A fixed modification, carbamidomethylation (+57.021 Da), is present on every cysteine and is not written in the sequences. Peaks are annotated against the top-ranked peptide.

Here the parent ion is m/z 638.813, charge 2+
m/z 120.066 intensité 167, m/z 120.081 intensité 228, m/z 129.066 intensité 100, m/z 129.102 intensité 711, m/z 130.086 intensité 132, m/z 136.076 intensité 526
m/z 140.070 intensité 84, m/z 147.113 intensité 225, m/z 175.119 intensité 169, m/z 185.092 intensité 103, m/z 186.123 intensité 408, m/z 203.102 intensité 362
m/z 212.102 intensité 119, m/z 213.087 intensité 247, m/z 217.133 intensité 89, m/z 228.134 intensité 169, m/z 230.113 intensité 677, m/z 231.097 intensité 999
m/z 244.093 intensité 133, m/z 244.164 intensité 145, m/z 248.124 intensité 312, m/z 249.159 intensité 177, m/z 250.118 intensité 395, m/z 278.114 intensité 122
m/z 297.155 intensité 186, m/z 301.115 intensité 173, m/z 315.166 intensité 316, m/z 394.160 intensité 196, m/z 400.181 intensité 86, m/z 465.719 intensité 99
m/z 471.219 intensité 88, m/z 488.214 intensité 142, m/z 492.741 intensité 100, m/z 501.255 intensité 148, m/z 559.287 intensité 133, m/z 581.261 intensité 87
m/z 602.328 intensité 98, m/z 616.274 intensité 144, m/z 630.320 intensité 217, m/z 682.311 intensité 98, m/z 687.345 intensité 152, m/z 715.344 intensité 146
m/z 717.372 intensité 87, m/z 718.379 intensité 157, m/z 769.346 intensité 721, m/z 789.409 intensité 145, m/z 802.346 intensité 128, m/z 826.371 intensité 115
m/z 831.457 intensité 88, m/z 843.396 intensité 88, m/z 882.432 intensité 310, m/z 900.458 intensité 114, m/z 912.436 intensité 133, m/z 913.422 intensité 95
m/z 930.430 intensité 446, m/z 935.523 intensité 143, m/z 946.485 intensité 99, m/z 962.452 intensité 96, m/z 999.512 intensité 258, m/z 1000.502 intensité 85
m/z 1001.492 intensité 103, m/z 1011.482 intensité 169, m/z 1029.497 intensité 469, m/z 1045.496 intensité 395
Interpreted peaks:
120.07	y(1)
120.08	Imm-F
186.12	b(2)
230.11	y(2)-H2O
231.10	y(2)-NH3
244.09	int(AGD)
248.12	y(2)
297.16	b(3)-H2O
301.12	int(GDQ)
315.17	b(3)
400.18	int(GDQV)
465.72	b(9)^2
471.22	int(DQVQ)
488.21	int(PFAGD)
559.29	b(5)
602.33	a(6)
616.27	int(PFAGDQ)
630.32	b(6)
687.35	b(7)
930.43	b(9)
962.45	y(9)
1011.48	b(10)-H2O
1029.50	b(10)
Suggested sequence: GKEPFAGDQVQT
Estimated probability: 99%
Modifications: none; Formula: C55H85N15O20; Calculated monoisotopic mass: 1275.6095 Da; Explained intensity: 43%; Cleavages seen: 8 of 11; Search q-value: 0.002; Observed mass: 1275.611 Da; Specificity: one end was not made by the enzyme; Order not shown by the fragments: G1-K2, P4-F5, D8-Q9

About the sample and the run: The sample was digested using trypsin. Fragmentation technique: HCD.